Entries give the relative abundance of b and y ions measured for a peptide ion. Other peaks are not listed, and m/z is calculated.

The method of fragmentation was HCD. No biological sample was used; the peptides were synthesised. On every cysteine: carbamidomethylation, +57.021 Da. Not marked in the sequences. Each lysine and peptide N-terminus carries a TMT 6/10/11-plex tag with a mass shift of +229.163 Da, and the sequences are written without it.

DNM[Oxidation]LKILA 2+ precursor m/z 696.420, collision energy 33
316.223=10 y(3)+, 345.197=340 b(1)+, 459.240=120 b(2)+, 538.812=460 b(5)++, 595.354=859 b(6)++
606.275=50 b(3)+, 651.896=999 b(7)++, 673.481=150 y(4)+, 719.360=60 b(4)+, 786.565=90 y(5)+
933.600=20 y(6)+, 1047.643=60 y(7)+

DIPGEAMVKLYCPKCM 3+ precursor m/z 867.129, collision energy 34
345.197=999 b(1)+, 458.281=629 b(2)+, 555.334=37 b(3)+, 700.405=333 b(9)++, 741.398=111 b(5)+
756.947=185 b(10)++, 764.400=444 y(4)+, 779.421=111 y(8)++, 812.435=111 b(6)+, 828.956=74 y(9)++
838.478=185 b(11)++, 894.476=37 y(10)++, 918.494=111 b(12)++, 924.430=222 y(5)+, 929.994=111 y(11)++
943.476=111 b(7)+, 994.516=74 y(12)++, 1042.544=74 b(8)+, 1071.553=555 y(14)++, 1087.494=222 y(6)+
1128.095=111 y(15)++, 1200.578=148 y(7)+

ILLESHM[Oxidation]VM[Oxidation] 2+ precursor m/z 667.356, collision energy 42
166.053=320 y(1)+, 265.122=160 y(2)+, 275.112=20 y(4)++, 343.254=490 b(1)+, 412.157=30 y(3)+
456.338=579 b(2)+, 461.782=380 b(6)++, 535.299=60 b(7)++, 569.422=450 b(3)+, 698.465=829 b(4)+
785.497=999 b(5)+, 922.556=40 b(6)+

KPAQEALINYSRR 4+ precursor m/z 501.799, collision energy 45
166.114=20 y(2)++, 175.119=659 y(1)+, 209.630=20 y(3)++, 291.161=40 y(4)++, 294.218=240 b(1)++
331.220=20 y(2)+, 342.744=30 b(2)++, 348.183=40 y(5)++, 378.263=360 b(3)++, 404.725=40 y(6)++
418.252=40 y(3)+, 442.292=539 b(4)++, 461.267=20 y(7)++, 496.785=60 y(8)++, 506.813=999 b(5)++
542.332=490 b(6)++, 561.307=20 y(9)++, 581.315=40 y(4)+, 587.428=130 b(1)+, 598.874=80 b(7)++
625.336=20 y(10)++, 660.855=30 y(11)++, 695.358=70 y(5)+, 709.381=100 y(12)++, 808.442=40 y(6)+
837.485=30 b(11)++, 921.526=20 y(7)+, 992.564=10 y(8)+, 1012.619=20 b(5)+, 1083.656=20 b(6)+

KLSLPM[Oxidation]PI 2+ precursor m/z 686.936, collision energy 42
132.102=21 y(1)+, 229.155=999 y(2)+, 376.190=31 y(3)+, 450.818=801 b(4)++, 473.243=31 y(4)+
499.344=312 b(5)++, 572.862=31 b(6)++, 587.428=354 b(1)+, 700.512=218 b(2)+, 787.544=458 b(3)+
900.628=271 b(4)+, 997.681=62 b(5)+

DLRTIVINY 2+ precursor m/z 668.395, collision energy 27
182.081=70 y(1)+, 296.124=270 y(2)+, 345.197=350 b(1)+, 358.219=50 b(4)++, 409.208=70 y(3)+
414.761=130 b(5)++, 458.281=20 b(2)+, 464.295=340 b(6)++, 508.277=10 y(4)+, 520.837=490 b(7)++
577.858=999 b(8)++, 614.382=30 b(3)+, 715.430=20 b(4)+, 828.514=50 b(5)+, 878.509=20 y(7)+
927.582=160 b(6)+, 991.594=260 y(8)+, 1040.667=180 b(7)+, 1154.709=40 b(8)+

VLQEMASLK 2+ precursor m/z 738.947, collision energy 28
329.239=999 b(1)+, 376.276=559 y(1)+, 442.323=500 b(2)+, 489.360=180 y(2)+, 570.381=320 b(3)+
574.831=20 y(8)++, 576.392=320 y(3)+, 647.429=310 y(4)+, 699.424=390 b(4)+, 778.469=370 y(5)+
830.464=170 b(5)+, 901.501=200 b(6)+, 907.512=210 y(6)+, 988.534=110 b(7)+, 1035.571=240 y(7)+
1101.618=80 b(8)+, 1148.655=350 y(8)+

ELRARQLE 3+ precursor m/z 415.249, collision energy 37
148.060=536 y(1)+, 261.145=101 y(2)+, 314.703=232 b(3)++, 350.221=58 b(4)++, 359.213=869 b(1)+
428.272=840 b(5)++, 443.267=999 y(7)++, 472.297=188 b(2)+, 545.304=275 y(4)+, 616.341=246 y(5)+